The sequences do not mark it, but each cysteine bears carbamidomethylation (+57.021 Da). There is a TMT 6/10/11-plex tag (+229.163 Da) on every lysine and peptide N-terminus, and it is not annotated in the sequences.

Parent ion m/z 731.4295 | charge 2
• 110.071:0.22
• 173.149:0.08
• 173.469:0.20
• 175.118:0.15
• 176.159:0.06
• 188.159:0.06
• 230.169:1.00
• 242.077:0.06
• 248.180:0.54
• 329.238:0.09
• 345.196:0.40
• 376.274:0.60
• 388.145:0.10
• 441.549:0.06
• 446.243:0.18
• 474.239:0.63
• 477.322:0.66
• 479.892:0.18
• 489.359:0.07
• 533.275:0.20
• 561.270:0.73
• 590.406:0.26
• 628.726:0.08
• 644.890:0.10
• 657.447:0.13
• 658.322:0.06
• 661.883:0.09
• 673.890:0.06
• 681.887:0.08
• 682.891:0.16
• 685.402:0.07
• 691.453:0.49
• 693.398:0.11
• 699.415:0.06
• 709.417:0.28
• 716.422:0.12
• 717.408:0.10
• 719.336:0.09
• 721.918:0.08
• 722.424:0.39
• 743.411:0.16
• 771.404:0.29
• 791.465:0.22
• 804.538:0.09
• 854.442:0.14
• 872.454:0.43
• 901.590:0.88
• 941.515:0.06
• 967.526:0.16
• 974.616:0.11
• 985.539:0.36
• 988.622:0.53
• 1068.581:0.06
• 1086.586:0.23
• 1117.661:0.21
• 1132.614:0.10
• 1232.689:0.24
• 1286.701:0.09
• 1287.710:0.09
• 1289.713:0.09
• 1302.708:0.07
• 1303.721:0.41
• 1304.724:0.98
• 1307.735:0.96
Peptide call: DESPITITK
Probability: 0.99
Modifications: only the fixed ones
Share of listed intensity explained: 57%
Backbone bonds with an ion: 8 of 8
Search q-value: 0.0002
From protein: Acylphosphatase-like domain-containing protein (CTHT_0009720, G0S0E4)
Interpreted peaks:
whole tag 230.169
y6 901.590
b3 561.270
y2 477.322
b2 474.239
y1 376.274
y7 988.622
y4 691.453
b6 872.454
b1 345.196
precursor-H2O(2+) 722.424
b7 985.539
b5 771.404
y3 590.406
b8 1086.586
y8 1117.661
a3 533.275
a2 446.243
a5 743.411
b7-H2O 967.526
b6-H2O 854.442
y5 804.538
b4 658.322
b8-H2O 1068.581

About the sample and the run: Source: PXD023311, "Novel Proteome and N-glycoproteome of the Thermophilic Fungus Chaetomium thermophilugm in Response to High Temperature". The sample is from Thermochaetoides thermophila. Experimental condition: strain: CGMCC 3.17990; material: mycelium; medium: CCM medium; time: 3 days growth; temperature: 30, 50 and 55 °C mixed in one TMT set; fraction: 14. The proteins were cleaved with trypsin. Instrument = Q Exactive Plus; fragmentation = HCD.